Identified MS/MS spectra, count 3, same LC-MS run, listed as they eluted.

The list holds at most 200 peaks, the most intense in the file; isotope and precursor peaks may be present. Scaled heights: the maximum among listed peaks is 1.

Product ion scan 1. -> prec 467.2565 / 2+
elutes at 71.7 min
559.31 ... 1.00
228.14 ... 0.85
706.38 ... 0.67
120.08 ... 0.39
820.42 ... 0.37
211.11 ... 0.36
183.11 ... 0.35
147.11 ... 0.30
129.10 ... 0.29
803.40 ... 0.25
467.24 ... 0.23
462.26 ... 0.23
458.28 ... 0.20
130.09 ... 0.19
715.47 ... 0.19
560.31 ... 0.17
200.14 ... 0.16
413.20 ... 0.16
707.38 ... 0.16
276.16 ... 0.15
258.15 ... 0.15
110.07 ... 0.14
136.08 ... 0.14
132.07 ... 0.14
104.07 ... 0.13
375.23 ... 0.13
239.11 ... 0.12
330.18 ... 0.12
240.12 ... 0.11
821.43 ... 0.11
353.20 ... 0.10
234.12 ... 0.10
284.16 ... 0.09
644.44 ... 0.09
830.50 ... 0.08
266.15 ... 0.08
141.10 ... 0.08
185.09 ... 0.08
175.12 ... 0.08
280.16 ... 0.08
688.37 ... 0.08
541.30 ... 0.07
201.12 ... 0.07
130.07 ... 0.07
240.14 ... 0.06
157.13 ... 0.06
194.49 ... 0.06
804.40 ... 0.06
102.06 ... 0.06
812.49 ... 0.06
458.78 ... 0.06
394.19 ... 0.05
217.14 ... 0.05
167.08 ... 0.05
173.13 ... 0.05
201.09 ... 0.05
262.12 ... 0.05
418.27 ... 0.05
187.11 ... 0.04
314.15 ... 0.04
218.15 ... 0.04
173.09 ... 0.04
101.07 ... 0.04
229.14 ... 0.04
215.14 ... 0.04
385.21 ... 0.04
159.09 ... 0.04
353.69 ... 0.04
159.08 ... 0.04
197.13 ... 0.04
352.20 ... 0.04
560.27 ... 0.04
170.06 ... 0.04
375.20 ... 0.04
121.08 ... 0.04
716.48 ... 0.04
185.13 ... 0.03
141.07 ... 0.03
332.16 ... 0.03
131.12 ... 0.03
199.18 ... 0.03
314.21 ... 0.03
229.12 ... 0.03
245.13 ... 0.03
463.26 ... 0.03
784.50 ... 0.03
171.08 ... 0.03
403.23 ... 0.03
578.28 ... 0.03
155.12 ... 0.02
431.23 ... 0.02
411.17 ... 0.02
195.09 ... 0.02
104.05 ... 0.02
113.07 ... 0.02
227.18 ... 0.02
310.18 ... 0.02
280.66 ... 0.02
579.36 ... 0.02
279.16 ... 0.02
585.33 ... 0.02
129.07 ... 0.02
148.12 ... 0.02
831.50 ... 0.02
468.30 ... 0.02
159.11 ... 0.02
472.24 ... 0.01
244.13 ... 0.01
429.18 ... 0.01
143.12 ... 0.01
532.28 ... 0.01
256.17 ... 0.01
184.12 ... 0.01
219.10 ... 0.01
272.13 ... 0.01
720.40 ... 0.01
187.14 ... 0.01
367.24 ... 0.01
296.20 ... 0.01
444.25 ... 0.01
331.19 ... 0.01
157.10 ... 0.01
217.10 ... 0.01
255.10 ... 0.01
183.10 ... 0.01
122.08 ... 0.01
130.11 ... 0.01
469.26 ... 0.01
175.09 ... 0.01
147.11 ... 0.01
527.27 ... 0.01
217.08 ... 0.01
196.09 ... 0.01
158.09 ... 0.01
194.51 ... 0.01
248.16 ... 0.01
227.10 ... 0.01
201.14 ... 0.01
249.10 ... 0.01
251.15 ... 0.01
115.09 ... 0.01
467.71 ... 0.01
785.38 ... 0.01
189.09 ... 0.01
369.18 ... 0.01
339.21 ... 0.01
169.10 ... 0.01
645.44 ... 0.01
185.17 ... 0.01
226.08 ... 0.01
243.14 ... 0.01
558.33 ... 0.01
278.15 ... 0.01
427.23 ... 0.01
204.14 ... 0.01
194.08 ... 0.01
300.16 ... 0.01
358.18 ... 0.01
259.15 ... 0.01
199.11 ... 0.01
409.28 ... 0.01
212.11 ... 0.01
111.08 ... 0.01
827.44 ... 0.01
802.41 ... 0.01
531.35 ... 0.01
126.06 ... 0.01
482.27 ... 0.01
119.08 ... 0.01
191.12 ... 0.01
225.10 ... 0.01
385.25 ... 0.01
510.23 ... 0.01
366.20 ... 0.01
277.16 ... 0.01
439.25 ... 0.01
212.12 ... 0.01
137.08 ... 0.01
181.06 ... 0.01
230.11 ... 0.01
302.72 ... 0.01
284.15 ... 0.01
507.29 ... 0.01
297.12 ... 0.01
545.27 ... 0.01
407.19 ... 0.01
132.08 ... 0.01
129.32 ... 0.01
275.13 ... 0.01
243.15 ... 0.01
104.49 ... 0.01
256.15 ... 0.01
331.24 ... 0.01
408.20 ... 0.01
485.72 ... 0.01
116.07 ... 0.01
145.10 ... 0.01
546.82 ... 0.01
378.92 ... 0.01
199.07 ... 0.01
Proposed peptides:
#1 LNFPSVQ[+0.9840]K (confidence 0.99)
Fragment annotation: 147.11 (y1); 276.16 (y2); 375.23 (y3); 462.26 (y4); 559.31 (y5); 280.16 (y5++); 706.38 (y6); 353.69 (y6++); 820.42 (y7); 228.14 (b2); 375.20 (b3); 129.10 (y1-H2O); 130.09 (y1-NH3); 258.15 (y2-H2O); 444.25 (y4-H2O); 541.30 (y5-H2O); 688.37 (y6-H2O); 802.41 (y7-H2O); 803.40 (y7-NH3); 211.11 (b2-NH3); 358.18 (b3-NH3); 200.14 (a2); 157.10 (internal-PS-CO); 159.11 (internal-SV-CO); 167.08 (internal-PS-H2O); 169.10 (internal-SV-H2O); 185.09 (internal-PS); 187.11 (internal-SV); 201.12 (internal-VQ[+0.9840]-CO); 217.14 (internal-FP-CO); 229.12 (internal-VQ[+0.9840]); 234.12 (internal-NF-CO); 245.13 (internal-FP); 262.12 (internal-NF); 266.15 (internal-PSV-H2O); 284.16 (internal-PSV); 314.15 (internal-FPS-H2O); 332.16 (internal-FPS); 413.20 (internal-PSVQ[+0.9840]); 431.23 (internal-FPSV); 120.08 (immonium F); 121.08 (immonium F 13C); 148.12 (y1 13C); 201.14 (a2 13C); 212.11 (b2-NH3 13C); 229.14 (b2 13C); 259.15 (y2-H2O 13C); 277.16 (y2 13C); 280.66 (y5++ 13C); 463.26 (y4 13C); 560.31 (y5 13C); 707.38 (y6 13C); 804.40 (y7-NH3 13C); 821.43 (y7 13C)

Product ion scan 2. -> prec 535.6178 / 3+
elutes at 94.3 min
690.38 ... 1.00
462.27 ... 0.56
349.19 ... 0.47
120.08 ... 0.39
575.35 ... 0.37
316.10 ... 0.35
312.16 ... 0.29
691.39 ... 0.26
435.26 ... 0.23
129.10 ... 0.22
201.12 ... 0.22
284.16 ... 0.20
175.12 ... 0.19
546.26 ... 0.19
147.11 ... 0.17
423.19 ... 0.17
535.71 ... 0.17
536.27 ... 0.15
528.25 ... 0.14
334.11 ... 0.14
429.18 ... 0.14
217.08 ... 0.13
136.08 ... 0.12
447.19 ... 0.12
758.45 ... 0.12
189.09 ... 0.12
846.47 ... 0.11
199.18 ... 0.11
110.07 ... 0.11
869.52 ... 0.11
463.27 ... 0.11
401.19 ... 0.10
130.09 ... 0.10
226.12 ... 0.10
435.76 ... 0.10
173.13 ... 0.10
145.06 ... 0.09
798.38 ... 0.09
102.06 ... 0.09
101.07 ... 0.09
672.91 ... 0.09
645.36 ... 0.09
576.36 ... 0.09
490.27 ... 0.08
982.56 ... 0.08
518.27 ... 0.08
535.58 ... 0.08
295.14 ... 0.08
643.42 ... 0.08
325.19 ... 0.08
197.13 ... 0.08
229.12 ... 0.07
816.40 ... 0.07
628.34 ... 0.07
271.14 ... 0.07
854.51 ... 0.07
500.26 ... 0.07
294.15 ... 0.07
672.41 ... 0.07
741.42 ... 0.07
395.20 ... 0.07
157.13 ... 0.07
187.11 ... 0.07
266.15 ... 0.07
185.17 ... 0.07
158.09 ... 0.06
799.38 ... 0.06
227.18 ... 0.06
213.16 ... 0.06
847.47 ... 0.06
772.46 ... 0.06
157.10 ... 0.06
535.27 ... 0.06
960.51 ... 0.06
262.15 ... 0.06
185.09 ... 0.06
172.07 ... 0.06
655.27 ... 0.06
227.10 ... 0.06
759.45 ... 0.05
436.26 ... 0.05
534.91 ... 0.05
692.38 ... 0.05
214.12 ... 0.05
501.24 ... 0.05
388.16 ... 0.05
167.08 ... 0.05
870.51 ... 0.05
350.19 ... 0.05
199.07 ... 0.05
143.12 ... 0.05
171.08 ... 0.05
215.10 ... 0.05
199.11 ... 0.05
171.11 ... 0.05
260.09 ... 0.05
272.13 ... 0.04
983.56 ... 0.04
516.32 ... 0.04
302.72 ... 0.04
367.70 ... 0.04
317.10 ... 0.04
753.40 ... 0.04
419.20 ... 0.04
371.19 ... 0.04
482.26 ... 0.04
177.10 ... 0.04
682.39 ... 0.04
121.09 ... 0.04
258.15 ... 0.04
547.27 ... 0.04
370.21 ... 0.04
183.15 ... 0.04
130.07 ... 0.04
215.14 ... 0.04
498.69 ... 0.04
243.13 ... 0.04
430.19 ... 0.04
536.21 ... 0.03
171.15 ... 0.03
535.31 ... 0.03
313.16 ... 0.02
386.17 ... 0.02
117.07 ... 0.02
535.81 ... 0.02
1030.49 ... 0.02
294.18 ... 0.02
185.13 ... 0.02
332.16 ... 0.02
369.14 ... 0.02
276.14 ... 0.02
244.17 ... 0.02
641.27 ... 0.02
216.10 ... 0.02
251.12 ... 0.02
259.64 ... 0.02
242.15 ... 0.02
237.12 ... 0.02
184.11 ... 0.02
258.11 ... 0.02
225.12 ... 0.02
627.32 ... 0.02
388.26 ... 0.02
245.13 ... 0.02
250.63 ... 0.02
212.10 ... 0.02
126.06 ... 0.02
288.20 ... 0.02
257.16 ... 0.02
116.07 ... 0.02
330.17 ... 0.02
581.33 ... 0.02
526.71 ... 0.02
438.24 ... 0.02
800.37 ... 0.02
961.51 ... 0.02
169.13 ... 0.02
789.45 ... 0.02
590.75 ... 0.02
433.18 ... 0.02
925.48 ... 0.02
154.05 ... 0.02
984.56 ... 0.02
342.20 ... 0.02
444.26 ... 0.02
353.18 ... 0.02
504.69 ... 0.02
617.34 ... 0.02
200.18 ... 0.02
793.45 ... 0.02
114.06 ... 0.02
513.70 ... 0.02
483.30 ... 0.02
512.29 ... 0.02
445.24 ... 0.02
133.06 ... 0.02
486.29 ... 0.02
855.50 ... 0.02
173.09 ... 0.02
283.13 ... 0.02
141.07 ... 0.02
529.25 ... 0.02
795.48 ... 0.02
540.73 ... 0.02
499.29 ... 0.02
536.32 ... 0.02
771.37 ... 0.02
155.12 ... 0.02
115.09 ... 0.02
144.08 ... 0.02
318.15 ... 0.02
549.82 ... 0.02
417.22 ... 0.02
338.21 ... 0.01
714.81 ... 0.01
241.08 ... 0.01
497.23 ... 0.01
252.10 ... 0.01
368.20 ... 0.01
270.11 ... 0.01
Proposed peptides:
#1 EGM[+15.9949]LVVNGVDLLSSR (confidence 0.99)
Fragment annotation: 175.12 (y1); 262.15 (y2); 349.19 (y3); 462.27 (y4); 575.35 (y5); 690.38 (y6); 789.45 (y7); 846.47 (y8); 960.51 (y9); 334.11 (b3); 447.19 (b4); 546.26 (b5); 816.40 (b8); 1030.49 (b10); 158.09 (y1-NH3); 245.13 (y2-NH3); 332.16 (y3-NH3); 444.26 (y4-H2O); 445.24 (y4-NH3); 270.11 (b3-CH4SO); 316.10 (b3-H2O); 429.18 (b4-H2O); 482.26 (b5-CH4SO); 528.25 (b5-H2O); 581.33 (b6-CH4SO); 627.32 (b6-H2O); 798.38 (b8-H2O); 102.06 (a1); 419.20 (a4); 518.27 (a5); 271.14 (internal-VNG); 272.13 (internal-GVD); 318.15 (internal-GM[+15.9949]L); 342.20 (internal-DLL); 370.21 (internal-VVNG); 386.17 (internal-NGVD); 417.22 (internal-GM[+15.9949]LV); 317.10 (b3-H2O 13C); 350.19 (y3 13C); 430.19 (b4-H2O 13C); 463.27 (y4 13C); 529.25 (b5-H2O 13C); 547.27 (b5 13C); 576.36 (y5 13C); 691.39 (y6 13C); 692.38 (y6 13C2); 847.47 (y8 13C); 961.51 (y9 13C)

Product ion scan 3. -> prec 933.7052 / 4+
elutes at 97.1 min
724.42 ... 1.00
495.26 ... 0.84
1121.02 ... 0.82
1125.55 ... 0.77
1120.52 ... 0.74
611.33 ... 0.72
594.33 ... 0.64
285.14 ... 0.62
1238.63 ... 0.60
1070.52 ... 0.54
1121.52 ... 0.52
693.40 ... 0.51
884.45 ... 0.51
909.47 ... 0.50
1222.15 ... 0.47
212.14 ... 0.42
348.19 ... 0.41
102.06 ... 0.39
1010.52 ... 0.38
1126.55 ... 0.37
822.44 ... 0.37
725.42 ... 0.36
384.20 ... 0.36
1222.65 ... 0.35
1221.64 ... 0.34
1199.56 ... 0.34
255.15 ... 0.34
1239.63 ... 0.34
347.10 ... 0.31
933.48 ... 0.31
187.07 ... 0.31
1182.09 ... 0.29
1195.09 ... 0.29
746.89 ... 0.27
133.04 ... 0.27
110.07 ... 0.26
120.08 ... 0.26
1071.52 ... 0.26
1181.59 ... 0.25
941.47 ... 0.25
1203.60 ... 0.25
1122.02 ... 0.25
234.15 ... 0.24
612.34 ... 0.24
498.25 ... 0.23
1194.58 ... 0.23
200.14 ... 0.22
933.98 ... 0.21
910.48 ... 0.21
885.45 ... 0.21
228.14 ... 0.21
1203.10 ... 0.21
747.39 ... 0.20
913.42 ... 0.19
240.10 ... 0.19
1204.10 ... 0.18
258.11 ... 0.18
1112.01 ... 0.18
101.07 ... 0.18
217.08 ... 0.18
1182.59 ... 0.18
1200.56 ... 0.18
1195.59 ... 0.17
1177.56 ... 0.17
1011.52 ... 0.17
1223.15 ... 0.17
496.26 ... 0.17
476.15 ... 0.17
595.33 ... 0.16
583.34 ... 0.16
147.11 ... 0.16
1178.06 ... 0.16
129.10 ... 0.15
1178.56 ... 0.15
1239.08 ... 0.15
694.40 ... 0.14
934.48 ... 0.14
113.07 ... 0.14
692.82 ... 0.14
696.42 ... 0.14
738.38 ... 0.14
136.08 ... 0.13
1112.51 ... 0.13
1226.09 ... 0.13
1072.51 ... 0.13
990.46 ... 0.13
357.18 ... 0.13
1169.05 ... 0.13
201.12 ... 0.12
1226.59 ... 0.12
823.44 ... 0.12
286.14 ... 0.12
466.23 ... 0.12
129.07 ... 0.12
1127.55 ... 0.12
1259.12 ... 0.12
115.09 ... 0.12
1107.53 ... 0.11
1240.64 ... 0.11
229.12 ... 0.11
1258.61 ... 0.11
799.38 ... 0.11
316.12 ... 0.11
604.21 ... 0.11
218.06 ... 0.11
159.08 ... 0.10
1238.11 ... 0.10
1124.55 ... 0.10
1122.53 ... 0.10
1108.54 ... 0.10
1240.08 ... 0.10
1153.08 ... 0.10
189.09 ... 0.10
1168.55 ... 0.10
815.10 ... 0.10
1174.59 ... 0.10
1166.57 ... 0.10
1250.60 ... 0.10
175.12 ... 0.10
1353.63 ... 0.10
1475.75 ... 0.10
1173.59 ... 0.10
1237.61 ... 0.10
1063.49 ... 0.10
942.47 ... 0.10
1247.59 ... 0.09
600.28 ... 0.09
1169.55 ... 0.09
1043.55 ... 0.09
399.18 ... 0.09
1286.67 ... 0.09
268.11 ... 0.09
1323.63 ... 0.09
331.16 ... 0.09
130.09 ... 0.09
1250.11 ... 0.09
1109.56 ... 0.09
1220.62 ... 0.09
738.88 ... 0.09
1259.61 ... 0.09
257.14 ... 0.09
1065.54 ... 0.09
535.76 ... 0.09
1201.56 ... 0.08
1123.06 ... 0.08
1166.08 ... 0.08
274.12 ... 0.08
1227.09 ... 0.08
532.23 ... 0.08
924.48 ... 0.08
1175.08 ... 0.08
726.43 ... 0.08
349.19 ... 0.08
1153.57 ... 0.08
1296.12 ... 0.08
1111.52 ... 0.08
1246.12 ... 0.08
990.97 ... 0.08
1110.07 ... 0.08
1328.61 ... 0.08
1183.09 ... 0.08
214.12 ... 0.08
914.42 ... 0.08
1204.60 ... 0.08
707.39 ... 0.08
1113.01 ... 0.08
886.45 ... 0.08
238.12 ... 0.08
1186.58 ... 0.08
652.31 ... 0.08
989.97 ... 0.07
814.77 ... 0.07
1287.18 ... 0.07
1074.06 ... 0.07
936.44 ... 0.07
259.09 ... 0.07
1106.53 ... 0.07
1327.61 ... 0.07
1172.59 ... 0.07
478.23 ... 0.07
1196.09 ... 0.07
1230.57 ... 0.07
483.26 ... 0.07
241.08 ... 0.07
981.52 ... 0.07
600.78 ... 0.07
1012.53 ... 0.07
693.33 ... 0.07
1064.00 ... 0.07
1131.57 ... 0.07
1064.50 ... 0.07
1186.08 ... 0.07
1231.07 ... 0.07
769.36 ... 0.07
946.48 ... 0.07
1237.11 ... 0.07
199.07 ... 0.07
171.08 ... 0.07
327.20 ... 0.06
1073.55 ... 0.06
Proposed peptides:
#1 FHVNLLC[+57.0215]GEEQGSDAALHFNPR[+0.9840]LDTSEVVFNSK (confidence 0.99)
Fragment annotation: 147.11 (y1); 234.15 (y2); 348.19 (y3); 495.26 (y4); 594.33 (y5); 693.40 (y6); 822.44 (y7); 909.47 (y8); 1010.52 (y9); 1125.55 (y10); 1238.63 (y11); 746.89 (y13++); 1073.55 (y19++); 1174.59 (y21++); 1203.10 (y22++); 285.14 (b2); 384.20 (b3); 498.25 (b4); 611.33 (b5); 724.42 (b6); 884.45 (b7); 941.47 (b8); 1070.52 (b9); 535.76 (b9++); 1199.56 (b10); 600.28 (b10++); 1327.61 (b11); 692.82 (b12++); 989.97 (b18++); 1063.49 (b19++); 1120.52 (b20++); 1247.59 (b22++); 129.10 (y1-H2O); 130.09 (y1-NH3); 331.16 (y3-NH3); 478.23 (y4-NH3); 1107.53 (y10-H2O); 1220.62 (y11-H2O); 1475.75 (y13-NH3); 738.38 (y13-NH3++); 1166.08 (y21-NH3++); 1194.58 (y22-NH3++); 1258.61 (y23-NH3++); 707.39 (b6-NH3); 1111.52 (b20-H2O++); 1112.01 (b20-NH3++); 1239.08 (b22-NH3++); 257.14 (a2); 696.42 (a6); 159.08 (internal-GE-CO); 171.08 (internal-TS-H2O); 187.07 (internal-GE); 189.09 (internal-TS); 199.07 (internal-DT-H2O); 200.14 (internal-NL-CO); 201.12 (internal-LD-CO); 214.12 (internal-VN); 217.08 (internal-DT); 218.06 (internal-C[+57.0215]G); 228.14 (internal-NL); 229.12 (internal-LD); 240.10 (internal-EQ-H2O); 241.08 (internal-EE-H2O); 255.15 (internal-PR[+0.9840]); 258.11 (internal-EQ); 259.09 (internal-EE); 274.12 (internal-LC[+57.0215]); 316.12 (internal-GEE); 327.20 (internal-VNL); 347.10 (internal-C[+57.0215]GE); 399.18 (internal-HFN); 476.15 (internal-C[+57.0215]GEE); 483.26 (internal-PR[+0.9840]LD); 101.07 (immonium Q); 102.06 (immonium E); 110.07 (immonium H); 120.08 (immonium F); 133.04 (immonium C(cam)); 286.14 (b2 13C); 349.19 (y3 13C); 496.26 (y4 13C); 595.33 (y5 13C); 600.78 (b10++ 13C); 612.34 (b5 13C); 693.33 (b12++ 13C); 694.40 (y6 13C); 725.42 (b6 13C); 726.43 (b6 13C2); 738.88 (y13-NH3++ 13C); 747.39 (y13++ 13C); 823.44 (y7 13C); 885.45 (b7 13C); 886.45 (b7 13C2); 910.48 (y8 13C); 942.47 (b8 13C); 990.46 (b18++ 13C); 990.97 (b18++ 13C2); 1011.52 (y9 13C); 1012.53 (y9 13C2); 1064.00 (b19++ 13C); 1064.50 (b19++ 13C2); 1071.52 (b9 13C); 1072.51 (b9 13C2); 1074.06 (y19++ 13C); 1108.54 (y10-H2O 13C); 1112.51 (b20-NH3++ 13C); 1113.01 (b20-NH3++ 13C2); 1121.02 (b20++ 13C); 1121.52 (b20++ 13C2); 1122.02 (b20++ 13C3); 1126.55 (y10 13C); 1127.55 (y10 13C2); 1166.57 (y21-NH3++ 13C); 1175.08 (y21++ 13C); 1195.09 (y22-NH3++ 13C); 1195.59 (y22-NH3++ 13C2); 1196.09 (y22-NH3++ 13C3); 1200.56 (b10 13C); 1201.56 (b10 13C2); 1203.60 (y22++ 13C); 1204.10 (y22++ 13C2); 1204.60 (y22++ 13C3); 1239.63 (y11 13C); 1240.64 (y11 13C2); 1259.12 (y23-NH3++ 13C); 1259.61 (y23-NH3++ 13C2); 1328.61 (b11 13C)

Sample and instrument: Derived from Homo sapiens. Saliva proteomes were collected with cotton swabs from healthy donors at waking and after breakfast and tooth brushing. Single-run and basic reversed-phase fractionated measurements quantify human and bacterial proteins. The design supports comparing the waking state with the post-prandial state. Recorded for this sample: material: saliva; clinical group: healthy. The sample was digested using trypsin. Fragmented by HCD.